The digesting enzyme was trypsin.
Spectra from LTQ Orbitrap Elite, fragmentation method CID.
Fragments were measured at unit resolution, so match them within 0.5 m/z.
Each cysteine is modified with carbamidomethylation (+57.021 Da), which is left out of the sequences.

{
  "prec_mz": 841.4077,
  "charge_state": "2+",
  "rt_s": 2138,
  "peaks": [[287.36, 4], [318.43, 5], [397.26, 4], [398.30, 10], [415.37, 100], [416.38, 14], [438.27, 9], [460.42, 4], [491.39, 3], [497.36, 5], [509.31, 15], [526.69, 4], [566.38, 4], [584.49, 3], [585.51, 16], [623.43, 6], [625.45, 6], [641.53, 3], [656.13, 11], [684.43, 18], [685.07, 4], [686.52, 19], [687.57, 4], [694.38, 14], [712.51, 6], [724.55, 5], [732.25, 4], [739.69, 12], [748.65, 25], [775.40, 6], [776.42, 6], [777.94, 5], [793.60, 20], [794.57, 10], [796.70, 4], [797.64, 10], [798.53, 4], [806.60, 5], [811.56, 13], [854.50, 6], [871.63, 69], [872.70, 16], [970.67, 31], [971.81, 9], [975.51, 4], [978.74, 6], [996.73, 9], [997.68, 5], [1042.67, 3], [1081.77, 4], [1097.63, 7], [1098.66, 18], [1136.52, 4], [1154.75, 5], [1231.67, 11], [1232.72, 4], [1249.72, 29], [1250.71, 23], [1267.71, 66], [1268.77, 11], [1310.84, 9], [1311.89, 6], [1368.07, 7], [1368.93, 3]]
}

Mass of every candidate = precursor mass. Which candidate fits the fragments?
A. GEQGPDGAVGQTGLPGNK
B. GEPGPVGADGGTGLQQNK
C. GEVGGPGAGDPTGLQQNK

A. Matched b and y ions per candidate: 20 for A, 4 for B and 6 for C.

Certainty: 99%
Peak assignments: a3 (287.36), y3 (318.43), y4-18 (397.26), y4-17 (398.30), y4 (415.37), y4 13C (416.38), b6-18 (566.38), b6 (584.49), y6 (585.51), b7-18 (623.43), y14(2+) (656.13), a8 or y15(2+) (684.43), y7 (686.52), y7 13C (687.57), b8-18 (694.38), b8 (712.51), y16-18(2+) (739.69), y16(2+) (748.65), b9-18 (793.60), b9-18 13C (794.57), b9 (811.56), y9-17 (854.50), y9 (871.63), y9 13C (872.70), y10 (970.67), y10 13C (971.81), y12-17 (1081.77), b12 (1097.63), y12 (1098.66), b13 (1154.75), b14-18 (1249.72), b14 (1267.71), b14 13C (1268.77), y14 (1310.84), y14 13C (1311.89)